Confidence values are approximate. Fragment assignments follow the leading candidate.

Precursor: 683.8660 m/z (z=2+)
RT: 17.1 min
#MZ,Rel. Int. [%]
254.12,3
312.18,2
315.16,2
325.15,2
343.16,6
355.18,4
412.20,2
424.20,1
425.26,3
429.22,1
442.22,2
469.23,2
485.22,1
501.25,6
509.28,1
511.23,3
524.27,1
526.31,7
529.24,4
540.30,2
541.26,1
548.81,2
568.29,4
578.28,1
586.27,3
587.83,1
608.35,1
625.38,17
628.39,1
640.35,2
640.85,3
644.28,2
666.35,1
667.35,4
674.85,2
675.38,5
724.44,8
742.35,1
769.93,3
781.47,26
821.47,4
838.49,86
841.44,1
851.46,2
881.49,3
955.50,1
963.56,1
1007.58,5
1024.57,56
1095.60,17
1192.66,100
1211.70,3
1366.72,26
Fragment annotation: y2 +HR at 312.18, y3 +L at 425.26, y4 +T at 526.31, y5 +V at 625.38, y6 +V at 724.44, y7 +G at 781.47, y8 +G at 838.49, y9 +W at 1024.57, y10 +A at 1095.60, y11 +P at 1192.66, y12++ +S at 640.35, b4 at 343.16, b5 +W at 529.24, b6 +G at 586.27, b8 +GV at 742.35, y4-NH3 at 509.28, y5-NH3 at 608.35, y8-NH3 at 821.47, y11-H2O++ at 587.83, b3-H2O at 254.12, b4-H2O at 325.15, b5-H2O at 511.23, p-H2O++ at 674.85, p at 1366.72, internal-PAW at 355.18, internal-PAWG at 412.20, internal-PAWGGV at 568.29
Candidate: SSPAWGGVVTLHR (secure, 99%)
Chemical formula: C61H95N19O17; Monoisotopic mass: 1365.7153 Da; Cleavages seen: 11 of 12; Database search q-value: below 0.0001; Precursor neutral mass: 1365.717 Da; Order taken from the database: H12-R13

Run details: organism=Mus musculus. Camk2a+ excitatory neurons in mice were labelled in vivo with a cell-type-specific BONCAT tool (mutant PheRS expressed under Camk2a-Cre), brain regions were dissected, and labelled nascent proteins were enriched and analysed by LC-MS. These runs compare cortex from a BONCAT transgenic mouse with a wild-type background control to identify labelled neuronal proteins. Sample conditions: extract: BONCAT-labelled protein enrichment (DBCO beads). Protease: trypsin. Which instrument? timsTOF Pro.